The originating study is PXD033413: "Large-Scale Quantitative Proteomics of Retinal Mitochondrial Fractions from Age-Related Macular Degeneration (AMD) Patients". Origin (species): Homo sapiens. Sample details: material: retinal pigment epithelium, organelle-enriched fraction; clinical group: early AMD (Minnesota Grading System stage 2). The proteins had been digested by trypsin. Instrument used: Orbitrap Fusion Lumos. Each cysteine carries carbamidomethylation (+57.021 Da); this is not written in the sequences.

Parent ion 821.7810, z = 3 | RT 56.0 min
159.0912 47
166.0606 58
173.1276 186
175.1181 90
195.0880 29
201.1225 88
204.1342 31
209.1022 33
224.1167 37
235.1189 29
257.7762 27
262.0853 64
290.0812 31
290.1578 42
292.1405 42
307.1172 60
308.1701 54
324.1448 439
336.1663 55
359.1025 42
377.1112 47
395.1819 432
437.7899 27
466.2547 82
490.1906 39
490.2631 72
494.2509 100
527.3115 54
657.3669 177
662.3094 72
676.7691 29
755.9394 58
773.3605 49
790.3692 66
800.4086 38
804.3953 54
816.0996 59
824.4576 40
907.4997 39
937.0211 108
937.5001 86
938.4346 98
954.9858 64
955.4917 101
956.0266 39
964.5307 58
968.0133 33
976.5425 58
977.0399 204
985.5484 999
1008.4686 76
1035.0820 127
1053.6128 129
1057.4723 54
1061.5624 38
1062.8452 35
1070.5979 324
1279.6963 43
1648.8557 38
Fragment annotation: 159.0912 -> W immonium, 173.1276 -> int. SI-CO, 175.1181 -> y1, 201.1225 -> int. SI, 209.1022 -> int. HA, 308.1701 -> int. HAV, 324.1448 -> b2, 395.1819 -> b3, 466.2547 -> a4, 494.2509 -> b4, 527.3115 -> y10 2+, 755.9394 -> y15 2+, 816.0996 -> parent-NH3 3+, 937.0211 -> y18 2+, 976.5425 -> y19-H2O 2+, 977.0399 -> y19-NH3 2+, 985.5484 -> y19 2+, 1035.0820 -> y20 2+, 1053.6128 -> y10, 1070.5979 -> y21 2+
Best hit: WHAVPPQHTLGSVPGSSIALRPR (fairly high)
Mods: none
Molecular formula: C111H175N35O29
Calculated mass: 2462.3295 Da
Explained intensity: 64%
Bonds covered: 7 of 22
Source protein: Chondroitin sulfate proteoglycan 5 (CSPG5, O95196)
Position in protein: 320-342
Order not fixed by the main ion series: W1-H2, P6-H8, T9-V13, P14-P22